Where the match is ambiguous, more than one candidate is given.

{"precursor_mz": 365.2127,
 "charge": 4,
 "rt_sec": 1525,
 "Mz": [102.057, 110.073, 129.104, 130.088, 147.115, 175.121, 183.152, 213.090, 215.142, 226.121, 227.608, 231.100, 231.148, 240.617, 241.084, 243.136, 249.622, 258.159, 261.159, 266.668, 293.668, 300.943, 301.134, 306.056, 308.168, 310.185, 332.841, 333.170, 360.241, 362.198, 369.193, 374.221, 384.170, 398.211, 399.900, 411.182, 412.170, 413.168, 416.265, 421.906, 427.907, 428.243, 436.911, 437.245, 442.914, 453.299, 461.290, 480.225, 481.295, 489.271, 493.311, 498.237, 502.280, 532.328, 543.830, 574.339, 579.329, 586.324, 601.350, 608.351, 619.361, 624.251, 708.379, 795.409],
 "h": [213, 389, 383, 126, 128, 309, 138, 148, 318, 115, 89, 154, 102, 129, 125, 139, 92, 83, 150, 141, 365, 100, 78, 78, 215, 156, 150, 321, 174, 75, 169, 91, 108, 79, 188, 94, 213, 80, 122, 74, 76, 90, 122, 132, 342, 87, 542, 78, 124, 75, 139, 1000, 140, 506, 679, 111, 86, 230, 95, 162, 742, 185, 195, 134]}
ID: IEETRPLSATK(cam)R
P(correct): 90%
Other contenders: none
PTMs: carbamidomethylation on K11 | Monoisotopic mass: 1456.7998 Da | Explained intensity: 37% | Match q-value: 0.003 | From protein: Small ribosomal subunit protein uS17 (rpsQ, A0A1D2KD04) | Protein positions: 63-74 | Species: Brochothrix thermosphacta | Measured neutral mass: 1456.822 Da | Stretches of unproven order: I1-E2, R5-L7
Identified fragments:
* 102.06 = imm(E)
* 175.12 = y1
* 215.14 = a2
* 231.15 = y3++
* 243.14 = b2
* 266.67 = y4++
* 310.19 = y5++
* 360.24 = y2
* 461.29 = y3
* 493.31 = y8++
* 532.33 = y4
* 543.83 = y9++
* 601.35 = y5-H2O
* 608.35 = y10++
* 619.36 = y5
* 708.38 = b6-H2O

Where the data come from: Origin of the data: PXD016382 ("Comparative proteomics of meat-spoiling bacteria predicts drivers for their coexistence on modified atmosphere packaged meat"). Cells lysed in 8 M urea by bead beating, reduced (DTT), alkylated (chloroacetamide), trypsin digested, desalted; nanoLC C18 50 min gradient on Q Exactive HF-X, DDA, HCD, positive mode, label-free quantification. Sample details: material: bacterial cells; medium: meat simulation medium; time: exponential growth phase. The enzyme used for digestion was trypsin. The instrument in this experiment was Q Exactive HF-X; ions were fragmented by HCD.